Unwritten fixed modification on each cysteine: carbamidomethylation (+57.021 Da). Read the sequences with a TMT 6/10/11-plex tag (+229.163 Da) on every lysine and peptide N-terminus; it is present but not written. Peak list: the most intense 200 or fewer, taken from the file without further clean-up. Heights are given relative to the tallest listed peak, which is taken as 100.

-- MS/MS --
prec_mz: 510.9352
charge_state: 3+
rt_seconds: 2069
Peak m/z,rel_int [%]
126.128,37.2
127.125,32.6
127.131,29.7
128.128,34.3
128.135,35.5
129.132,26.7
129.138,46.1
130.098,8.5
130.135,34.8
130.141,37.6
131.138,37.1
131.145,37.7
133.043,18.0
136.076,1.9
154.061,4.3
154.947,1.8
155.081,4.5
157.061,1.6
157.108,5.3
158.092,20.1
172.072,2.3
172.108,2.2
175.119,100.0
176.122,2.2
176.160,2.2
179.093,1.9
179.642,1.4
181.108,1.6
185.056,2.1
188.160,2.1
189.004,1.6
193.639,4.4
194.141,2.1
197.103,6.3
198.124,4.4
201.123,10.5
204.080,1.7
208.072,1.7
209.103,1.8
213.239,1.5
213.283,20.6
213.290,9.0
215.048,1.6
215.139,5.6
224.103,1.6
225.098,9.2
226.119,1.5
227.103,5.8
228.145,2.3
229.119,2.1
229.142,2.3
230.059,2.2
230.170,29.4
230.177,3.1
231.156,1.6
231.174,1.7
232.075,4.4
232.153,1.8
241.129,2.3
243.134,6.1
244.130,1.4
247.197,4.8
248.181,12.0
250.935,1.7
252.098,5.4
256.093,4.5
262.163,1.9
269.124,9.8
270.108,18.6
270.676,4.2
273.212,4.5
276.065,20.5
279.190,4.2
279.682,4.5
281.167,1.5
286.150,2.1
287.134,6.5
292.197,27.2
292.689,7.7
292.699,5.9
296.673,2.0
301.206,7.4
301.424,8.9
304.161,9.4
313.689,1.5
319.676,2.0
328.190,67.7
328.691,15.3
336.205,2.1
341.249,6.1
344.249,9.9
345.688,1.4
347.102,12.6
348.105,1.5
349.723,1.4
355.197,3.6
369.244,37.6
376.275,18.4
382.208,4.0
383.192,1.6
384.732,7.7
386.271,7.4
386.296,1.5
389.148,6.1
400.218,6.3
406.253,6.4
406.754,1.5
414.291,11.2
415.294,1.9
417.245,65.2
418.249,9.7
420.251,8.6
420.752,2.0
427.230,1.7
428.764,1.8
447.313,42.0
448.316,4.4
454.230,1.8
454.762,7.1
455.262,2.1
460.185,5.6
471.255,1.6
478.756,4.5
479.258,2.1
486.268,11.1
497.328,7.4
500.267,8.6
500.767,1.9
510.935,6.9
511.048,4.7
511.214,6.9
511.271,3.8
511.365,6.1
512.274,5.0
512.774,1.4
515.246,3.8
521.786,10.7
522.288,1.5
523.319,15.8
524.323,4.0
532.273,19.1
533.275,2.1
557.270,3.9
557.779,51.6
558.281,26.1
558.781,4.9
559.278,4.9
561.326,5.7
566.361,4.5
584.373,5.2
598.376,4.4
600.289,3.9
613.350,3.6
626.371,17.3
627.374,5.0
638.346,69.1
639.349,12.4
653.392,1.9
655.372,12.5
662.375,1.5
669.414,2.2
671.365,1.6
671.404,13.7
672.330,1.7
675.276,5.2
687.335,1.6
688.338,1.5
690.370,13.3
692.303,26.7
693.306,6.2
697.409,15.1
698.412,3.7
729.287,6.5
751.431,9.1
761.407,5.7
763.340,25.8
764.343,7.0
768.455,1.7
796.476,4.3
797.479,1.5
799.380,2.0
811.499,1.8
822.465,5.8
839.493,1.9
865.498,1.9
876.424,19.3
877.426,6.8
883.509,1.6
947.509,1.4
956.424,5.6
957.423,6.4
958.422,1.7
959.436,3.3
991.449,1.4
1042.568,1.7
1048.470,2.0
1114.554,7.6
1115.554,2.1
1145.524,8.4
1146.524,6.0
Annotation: 126.128 -> tag reporter, 127.125 -> tag reporter, 127.131 -> tag reporter, 128.128 -> tag reporter, 128.135 -> tag reporter, 129.132 -> tag reporter, 129.138 -> tag reporter, 130.135 -> tag reporter, 130.141 -> tag reporter, 131.138 -> tag reporter, 131.145 -> tag reporter, 133.043 -> C(cam) immonium, 155.081 -> internal PG, 157.108 -> y1-H2O, 158.092 -> y1-NH3, 175.119 -> y1, 176.122 -> y1 isotope, 193.639 -> b1++, 194.141 -> b1++ isotope, 201.123 -> internal DL-CO, 204.080 -> internal AC-CO, 215.139 -> internal LE-CO, 229.119 -> internal DL, 230.170 -> tag ion, 231.174 -> tag ion isotope, 232.075 -> internal AC, 243.134 -> internal LE, 262.163 -> b3-NH3++, 270.108 -> internal PGD, 270.676 -> b3++, 276.065 -> internal CD, 286.150 -> y2-H2O, 287.134 -> y2-NH3, 304.161 -> y2, 319.676 -> b4-NH3++, 328.190 -> b4++, 328.691 -> b4++ isotope, 347.102 -> internal ACD, 348.105 -> internal ACD isotope, 383.192 -> internal PGDL, 384.732 -> b5++, 386.271 -> b1, 389.148 -> internal CDL, 400.218 -> y3-NH3, 417.245 -> y3, 418.249 -> y3 isotope, 420.251 -> b6++, 420.752 -> b6++ isotope, 454.230 -> internal PGDLA, 460.185 -> internal DLAC, 500.267 -> b7++, 500.767 -> b7++ isotope, 510.935 -> precursor+++, 511.271 -> precursor+++ isotope, 515.246 -> y4-NH3, 523.319 -> b3-NH3, 524.323 -> b3-NH3 isotope, 532.273 -> y4, 533.275 -> y4 isotope, 557.779 -> b8++, 558.281 -> b8++ isotope, 558.781 -> b8++ 2nd isotope, 559.278 -> b8++ 3rd isotope, 627.374 -> a4, 638.346 -> b4-NH3, 639.349 -> b4-NH3 isotope, 655.372 -> b4, 675.276 -> y5-NH3, 692.303 -> y5, 693.306 -> y5 isotope, 751.431 -> b5-NH3, 763.340 -> y6, 764.343 -> y6 isotope, 768.455 -> b5, 811.499 -> a6, 822.465 -> b6-NH3, 839.493 -> b6, 876.424 -> y7, 877.426 -> y7 isotope, 991.449 -> y8, 1048.470 -> y9, 1114.554 -> b8, 1115.554 -> b8 isotope, 1145.524 -> y10, 1146.524 -> y10 isotope
Peptide call: RPGDLACDLER (prob. 99%)
Modified residues: only the fixed ones | Molecular formula: C60[13C]4H108N19[15N]O21S | Error: +0.9 ppm | Bond coverage: 10 of 10 | Observed mass: 1529.784 Da | Residues the ladder does not order: none
Likely also present: ALM(ox)EAVSHAK, 3+, precursor 510.96. Ions: 376.275 -> y1, 414.291 -> b2, 447.313 -> y2, 561.326 -> b3, 584.373 -> y3, 671.404 -> y4, 690.370 -> b4, 761.407 -> b5, 947.509 -> b7

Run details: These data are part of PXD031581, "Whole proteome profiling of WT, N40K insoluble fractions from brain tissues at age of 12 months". The sample was prepared from Mus musculus. The sample: run type: fraction series; material: hippocampus; time: 12 months of age; extract: RIPA-insoluble fraction (8 M urea, 2% SDS); tmt mix: wild type and N40K transgenic; fraction: 28. Proteins were proteolysed with trypsin. The instrument in this experiment was Q Exactive HF; ions were fragmented by HCD.